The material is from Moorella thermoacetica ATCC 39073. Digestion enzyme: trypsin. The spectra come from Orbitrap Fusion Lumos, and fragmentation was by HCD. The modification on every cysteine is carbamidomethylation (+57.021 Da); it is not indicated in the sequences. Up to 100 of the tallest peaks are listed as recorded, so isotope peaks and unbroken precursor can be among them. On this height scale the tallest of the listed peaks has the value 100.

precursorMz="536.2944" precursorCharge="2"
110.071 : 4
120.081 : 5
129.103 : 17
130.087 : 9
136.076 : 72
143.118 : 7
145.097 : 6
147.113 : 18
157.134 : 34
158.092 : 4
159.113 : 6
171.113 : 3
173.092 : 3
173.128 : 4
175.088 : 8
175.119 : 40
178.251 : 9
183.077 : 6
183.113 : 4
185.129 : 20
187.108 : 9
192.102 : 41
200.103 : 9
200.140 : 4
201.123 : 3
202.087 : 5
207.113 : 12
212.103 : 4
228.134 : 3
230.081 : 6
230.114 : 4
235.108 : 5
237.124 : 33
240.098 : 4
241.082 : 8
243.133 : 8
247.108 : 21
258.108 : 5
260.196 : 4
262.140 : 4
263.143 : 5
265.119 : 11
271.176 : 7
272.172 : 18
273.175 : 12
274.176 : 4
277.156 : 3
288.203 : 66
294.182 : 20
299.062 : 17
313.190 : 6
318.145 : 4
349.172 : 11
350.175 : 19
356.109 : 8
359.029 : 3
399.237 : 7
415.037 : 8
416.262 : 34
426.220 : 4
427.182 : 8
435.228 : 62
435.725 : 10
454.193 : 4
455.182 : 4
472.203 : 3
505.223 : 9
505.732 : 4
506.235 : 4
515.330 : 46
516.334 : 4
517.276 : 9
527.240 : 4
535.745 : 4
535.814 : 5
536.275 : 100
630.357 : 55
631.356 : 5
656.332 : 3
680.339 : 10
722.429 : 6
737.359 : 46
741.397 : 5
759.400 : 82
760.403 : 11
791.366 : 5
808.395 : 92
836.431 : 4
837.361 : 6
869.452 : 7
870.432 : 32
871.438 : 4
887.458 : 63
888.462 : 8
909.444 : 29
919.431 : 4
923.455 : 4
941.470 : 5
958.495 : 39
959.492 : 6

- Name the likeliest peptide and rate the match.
  LAQEDVQIR (secure)

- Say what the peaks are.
  a_2 (157.134), y_1-NH3 (158.092), y_1 (175.119), b_2 (185.129), int(AQ) (200.103), int(VQ-CO) (200.140), int(VQ) (228.134), int(QE-CO) (230.114), int(QE-H2O) (240.098), int(QE) (258.108), y_2-NH3 (271.176), y_2 (288.203), b_3 (313.190), y_3-NH3 (399.237), y_3 (416.262), y_7-H2O^2 (435.228), int(QEDV) (472.203), y_4 (515.330), y_4 M+1 (516.334), y_5 (630.357), y_5 M+1 (631.356), b_6 (656.332), y_6 (759.400), y_6 M+1 (760.403), y_7-H2O (869.452), y_7-NH3 (870.432), y_7-NH3 M+1 (871.438), y_7 (887.458), y_7 M+1 (888.462), y_8-NH3 (941.470), y_8 (958.495), y_8 M+1 (959.492)
Further peaks fit a co-eluting peptide: YTAGYNDIR/2 at m/z 536.76, with b_2 (265.119), y_4 (517.276), y_5 (680.339), y_6 (737.359), y_7 (808.395), y_8 (909.444)